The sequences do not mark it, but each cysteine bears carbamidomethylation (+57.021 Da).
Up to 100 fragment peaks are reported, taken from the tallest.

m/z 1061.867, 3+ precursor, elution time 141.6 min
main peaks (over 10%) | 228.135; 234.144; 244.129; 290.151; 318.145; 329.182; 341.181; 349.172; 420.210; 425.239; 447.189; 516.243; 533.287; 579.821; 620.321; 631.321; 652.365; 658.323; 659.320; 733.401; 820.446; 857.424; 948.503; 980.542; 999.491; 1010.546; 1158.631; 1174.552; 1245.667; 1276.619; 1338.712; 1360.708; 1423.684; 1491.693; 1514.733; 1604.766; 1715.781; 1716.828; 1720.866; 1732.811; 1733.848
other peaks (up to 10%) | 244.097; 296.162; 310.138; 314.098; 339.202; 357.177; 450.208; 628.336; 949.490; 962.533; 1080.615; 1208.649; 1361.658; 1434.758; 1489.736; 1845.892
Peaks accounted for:
| m/z | ion |
|---|---|
| 234.144 | y(2) +SK |
| 349.172 | y(3) +D |
| 420.210 | y(4) +A |
| 533.287 | y(5) +L |
| 620.321 | y(6) +S |
| 733.401 | y(7) +L |
| 820.446 | y(8) +S |
| 948.503 | y(9) +Q |
| 1158.631 | y(11) +PL |
| 579.821 | y(11) 2+ |
| 1245.667 | y(12) +S |
| 1360.708 | y(13) +D |
| 1489.736 | y(14) +E |
| 1604.766 | y(15) +D |
| 1732.811 | y(16) +Q |
| 1845.892 | y(17) +I |
| 228.135 | b(2) +NL |
| 329.182 | b(3) +T |
| 980.542 | b(9) |
| 1338.712 | b(12) +VQM |
| 1715.781 | y(16)-NH3 |
| 962.533 | b(9)-H2O |
| 1434.758 | b(13)-NH3 |
| 339.202 | PLQ internal |
| 357.177 | IQD internal |
| 425.239 | PVLD internal |
| 652.365 | PVLDNL internal |
Top candidate: NLTPVLDNLVQMIQDEDSPLQSLSLADSK
P(correct): 99%
Close rivals: none found
Matched intensity: 44%
Bonds covered: 18 of 28
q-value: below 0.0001
Neutral mass: 3182.579 Da
Order not shown by the fragments: N1-L2, P4-L9, V10-M12, P19-L20, S28-K29

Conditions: Derived from Cricetulus griseus. The study asks how lowering culture temperature changes the proteome of a monoclonal antibody-producing CHO-K1 cell line. Shake-flask cultures were grown at 37 °C, and after 48 h some flasks were shifted to 31 °C while the others stayed at 37 °C. Cells were sampled for label-free LC-MS/MS proteomics. Sample conditions: strain: CHO-K1 (monoclonal antibody producing); material: cells; medium: SFM-II; treatment: temperature shift to 31 °C. The protein sample was treated with trypsin for digestion. How were the spectra acquired? On Orbitrap Eclipse, using HCD.